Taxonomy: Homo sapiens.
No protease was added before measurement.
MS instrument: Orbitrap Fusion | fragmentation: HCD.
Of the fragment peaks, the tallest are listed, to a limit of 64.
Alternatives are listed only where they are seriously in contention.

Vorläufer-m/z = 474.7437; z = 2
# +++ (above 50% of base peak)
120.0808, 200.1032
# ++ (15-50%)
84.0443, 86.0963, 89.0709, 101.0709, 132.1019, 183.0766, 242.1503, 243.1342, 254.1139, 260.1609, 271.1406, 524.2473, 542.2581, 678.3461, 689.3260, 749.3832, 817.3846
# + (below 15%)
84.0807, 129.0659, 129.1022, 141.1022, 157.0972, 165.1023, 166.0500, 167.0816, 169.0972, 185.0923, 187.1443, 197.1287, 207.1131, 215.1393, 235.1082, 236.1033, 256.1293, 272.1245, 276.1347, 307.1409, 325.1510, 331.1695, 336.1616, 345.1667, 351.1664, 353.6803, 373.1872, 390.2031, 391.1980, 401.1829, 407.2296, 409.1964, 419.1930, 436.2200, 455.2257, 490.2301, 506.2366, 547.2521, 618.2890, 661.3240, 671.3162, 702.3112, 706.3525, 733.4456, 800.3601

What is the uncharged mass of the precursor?
The value is 947.473 Da, the product of (m/z − 1.00728) and 2.

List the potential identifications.
AQAPSSFQL [confident, 99%]

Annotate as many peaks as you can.
* 132.10 = y1
* 260.16 = y2
* 407.23 = y3
* 678.35 = y6
* 749.38 = y7
* 200.10 = b2
* 271.14 = b3
* 455.23 = b5
* 542.26 = b6
* 689.33 = b7
* 817.38 = b8
* 242.15 = y2-H2O
* 243.13 = y2-NH3
* 390.20 = y3-NH3
* 661.32 = y6-NH3
* 183.08 = b2-NH3
* 254.11 = b3-NH3
* 351.17 = b4-NH3
* 524.25 = b6-H2O
* 671.32 = b7-H2O
* 800.36 = b8-NH3
* 141.10 = int. AP-CO
* 157.10 = int. PS-CO
* 167.08 = int. PS-H2O
* 169.10 = int. AP
* 185.09 = int. PS
* 207.11 = int. SF-CO
* 235.11 = int. SF
* 256.13 = int. APS
* 272.12 = int. PSS
* 276.13 = int. FQ
* 419.19 = int. PSSF
* 547.25 = int. PSSFQ
* 84.04 = imm. Q-NH3
* 86.10 = imm. L/I
* 101.07 = imm. Q
* 120.08 = imm. F

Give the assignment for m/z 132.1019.
The signal at m/z 132.1019 is annotated y1: the last residue (L), charge 1+.

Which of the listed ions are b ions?
b2, b3, b5, b6, b7 and b8.

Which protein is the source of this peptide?
C-1-tetrahydrofolate synthase, cytoplasmic (MTHFD1, P11586), residues 806 to 814.